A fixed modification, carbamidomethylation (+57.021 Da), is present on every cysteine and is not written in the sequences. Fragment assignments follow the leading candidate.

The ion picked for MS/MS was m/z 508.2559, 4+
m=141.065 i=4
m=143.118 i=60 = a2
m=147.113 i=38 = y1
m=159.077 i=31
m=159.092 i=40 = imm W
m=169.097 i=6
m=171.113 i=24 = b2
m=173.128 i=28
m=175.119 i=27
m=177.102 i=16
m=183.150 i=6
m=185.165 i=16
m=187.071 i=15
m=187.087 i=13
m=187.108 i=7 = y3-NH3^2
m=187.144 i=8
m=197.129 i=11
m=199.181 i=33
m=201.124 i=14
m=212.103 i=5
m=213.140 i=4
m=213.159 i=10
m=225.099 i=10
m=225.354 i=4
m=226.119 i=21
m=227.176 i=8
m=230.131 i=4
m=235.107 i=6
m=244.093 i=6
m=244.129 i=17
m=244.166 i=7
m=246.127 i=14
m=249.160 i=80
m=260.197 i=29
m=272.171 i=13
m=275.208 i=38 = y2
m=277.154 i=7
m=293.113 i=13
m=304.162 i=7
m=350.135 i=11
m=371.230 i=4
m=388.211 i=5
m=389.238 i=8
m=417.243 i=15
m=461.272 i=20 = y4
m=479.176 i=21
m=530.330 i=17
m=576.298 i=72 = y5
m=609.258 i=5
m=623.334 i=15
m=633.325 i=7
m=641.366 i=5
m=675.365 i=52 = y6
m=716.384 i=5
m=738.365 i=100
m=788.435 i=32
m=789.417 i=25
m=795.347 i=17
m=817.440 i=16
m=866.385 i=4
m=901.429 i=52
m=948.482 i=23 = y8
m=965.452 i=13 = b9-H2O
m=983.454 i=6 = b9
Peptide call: VAWVSHDSTVCLVDADKK
Posterior probability: 0.90
Mods: only the fixed ones; Chemical formula: C88H140N24O29S; Explained intensity: 31%; Bonds covered: 8 of 17; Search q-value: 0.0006; Precursor neutral mass: 2028.994 Da

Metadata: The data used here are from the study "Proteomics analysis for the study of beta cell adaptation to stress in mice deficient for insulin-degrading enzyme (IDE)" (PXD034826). Species of origin: Mus musculus. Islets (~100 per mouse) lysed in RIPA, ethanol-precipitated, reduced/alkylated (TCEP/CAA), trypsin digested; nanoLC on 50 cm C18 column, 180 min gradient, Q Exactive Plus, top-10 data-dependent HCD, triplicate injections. Protein digestion was performed with trypsin. The software merged each recognised isotope cluster into one peak at charge 1.